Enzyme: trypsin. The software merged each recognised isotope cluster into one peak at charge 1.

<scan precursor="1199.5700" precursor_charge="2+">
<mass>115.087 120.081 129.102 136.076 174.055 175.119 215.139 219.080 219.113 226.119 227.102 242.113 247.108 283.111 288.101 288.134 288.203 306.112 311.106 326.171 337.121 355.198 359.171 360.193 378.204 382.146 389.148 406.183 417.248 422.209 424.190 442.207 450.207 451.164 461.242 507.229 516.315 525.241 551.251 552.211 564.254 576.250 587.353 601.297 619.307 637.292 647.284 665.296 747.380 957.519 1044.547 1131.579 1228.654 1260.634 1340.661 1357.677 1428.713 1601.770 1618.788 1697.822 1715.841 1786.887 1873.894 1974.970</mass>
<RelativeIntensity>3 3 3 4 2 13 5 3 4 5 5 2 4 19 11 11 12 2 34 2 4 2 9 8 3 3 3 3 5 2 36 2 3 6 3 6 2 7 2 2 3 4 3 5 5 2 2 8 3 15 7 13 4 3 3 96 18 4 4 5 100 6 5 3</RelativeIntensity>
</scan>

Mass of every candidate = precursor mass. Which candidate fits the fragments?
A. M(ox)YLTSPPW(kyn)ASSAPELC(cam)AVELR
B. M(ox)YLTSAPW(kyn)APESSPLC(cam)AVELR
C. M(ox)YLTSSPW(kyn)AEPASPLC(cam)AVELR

B, M(ox)YLTSAPW(kyn)APESSPLC(cam)AVELR.

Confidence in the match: very likely, 90%
Matched peaks: imm Y 136.076; y1 175.119; int(LT) 215.139; int(PE) 227.102; b2-CH4SO 247.108; a2 283.111; int(PW(kyn)) 288.134; y2 288.203; b2 311.106; int(APW(kyn)) 359.171; b3-CH4SO 360.193; int(YLT) 378.204; b3-H2O 406.183; y3 417.248; b3 424.190; b4-CH4SO 461.242; b4-H2O 507.229; y4 516.315; b4 525.241; y5 587.353; b6-CH4SO 619.307; b6-H2O 665.296; y6 747.380; y8 957.519; y9 1044.547; y10 1131.579; y11 1260.634; y12-NH3 1340.661; y12 1357.677; y13 1428.713; y14-NH3 1601.770; y14 1618.788; y15-H2O 1697.822; y15 1715.841; y16 1786.887; y17 1873.894; y18 1974.970